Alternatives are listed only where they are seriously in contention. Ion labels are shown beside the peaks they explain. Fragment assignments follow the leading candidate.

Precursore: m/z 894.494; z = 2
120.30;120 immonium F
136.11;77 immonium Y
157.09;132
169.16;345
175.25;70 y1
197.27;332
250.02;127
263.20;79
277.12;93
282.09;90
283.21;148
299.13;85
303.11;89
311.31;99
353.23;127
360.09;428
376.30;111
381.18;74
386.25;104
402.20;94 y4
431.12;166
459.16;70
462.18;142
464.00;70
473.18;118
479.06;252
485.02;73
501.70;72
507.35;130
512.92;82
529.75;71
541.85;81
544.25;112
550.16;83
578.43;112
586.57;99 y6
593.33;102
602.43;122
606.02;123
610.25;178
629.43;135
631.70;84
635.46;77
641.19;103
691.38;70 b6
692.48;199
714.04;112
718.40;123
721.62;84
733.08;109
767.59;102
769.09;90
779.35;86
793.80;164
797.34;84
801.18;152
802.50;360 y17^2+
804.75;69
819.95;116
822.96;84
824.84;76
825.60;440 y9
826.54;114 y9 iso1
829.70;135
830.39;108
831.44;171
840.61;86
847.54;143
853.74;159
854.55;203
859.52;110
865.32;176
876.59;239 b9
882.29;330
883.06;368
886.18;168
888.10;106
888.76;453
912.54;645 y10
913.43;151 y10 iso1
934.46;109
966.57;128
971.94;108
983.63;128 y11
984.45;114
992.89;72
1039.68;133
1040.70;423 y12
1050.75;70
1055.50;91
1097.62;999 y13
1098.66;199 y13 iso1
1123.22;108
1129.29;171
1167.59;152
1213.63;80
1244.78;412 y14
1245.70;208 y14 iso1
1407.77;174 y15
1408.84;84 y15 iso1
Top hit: AIPVYFGGASPAALAVAGR, probability 0.99
Modifications: none | Theoretical neutral mass: 1786.9730 Da | Bond coverage: 11 of 18 | Precursor neutral mass: 1786.973 Da | Termini: one end was not made by the enzyme | Stretches of unproven order: A1-I2, P3-V4, P11-A13, L14-A15, V16-G18

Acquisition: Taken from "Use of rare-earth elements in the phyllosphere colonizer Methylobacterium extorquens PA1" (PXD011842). Taxonomy: Methylorubrum extorquens PA1. enzyme=trypsin. The instrument was Orbitrap Fusion, and the fragmentation method was HCD. The fragment scans are low resolution (about ±0.5 m/z).